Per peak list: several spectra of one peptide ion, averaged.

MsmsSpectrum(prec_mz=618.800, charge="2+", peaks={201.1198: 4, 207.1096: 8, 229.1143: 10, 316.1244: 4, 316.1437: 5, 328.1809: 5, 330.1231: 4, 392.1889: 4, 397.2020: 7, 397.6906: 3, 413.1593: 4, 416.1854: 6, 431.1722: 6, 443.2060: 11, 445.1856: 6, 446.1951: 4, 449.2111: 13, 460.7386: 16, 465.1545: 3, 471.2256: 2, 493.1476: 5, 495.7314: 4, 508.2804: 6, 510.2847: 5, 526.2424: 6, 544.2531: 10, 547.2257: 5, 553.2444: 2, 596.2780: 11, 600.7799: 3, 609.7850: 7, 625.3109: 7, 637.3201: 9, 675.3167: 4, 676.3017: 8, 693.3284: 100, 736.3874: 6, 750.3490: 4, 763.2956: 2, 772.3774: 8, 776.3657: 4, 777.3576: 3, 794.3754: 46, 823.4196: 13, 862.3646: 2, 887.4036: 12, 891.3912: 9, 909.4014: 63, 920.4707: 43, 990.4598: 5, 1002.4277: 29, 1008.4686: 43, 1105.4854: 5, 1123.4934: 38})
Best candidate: IDVDTPFGNMK (firm)
Elemental formula: C54H85N13O18S | Share of listed intensity explained: 68% | Bond coverage: 8 of 10 | Order not shown by the fragments: N9-K11
Labelled peaks:
693.3284: y6
909.4014: y8
794.3754: y7
1008.4686: y9
1123.4934: y10
449.2111: y4
596.2780: y5
443.2060: b4
229.1143: b2
544.2531: b5
891.3912: y8-H2O
676.3017: y6-NH3
609.7850: p-H2O^2
416.1854: internal PFGN
431.1722: internal DVDT
526.2424: b5-H2O
547.2257: internal PFGNM
316.1437: internal VDT
328.1809: b3
990.4598: y9-H2O
1105.4854: y10-H2O
201.1198: a2
495.7314: y9-H2O^2
330.1231: internal DVD
392.1889: y3
446.1951: y8-H2O^2
776.3657: y7-H2O
777.3576: y7-H2O+i
397.6906: y7^2
553.2444: y10-H2O^2

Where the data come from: The sample was obtained from Zea mays. Frag. method: CID.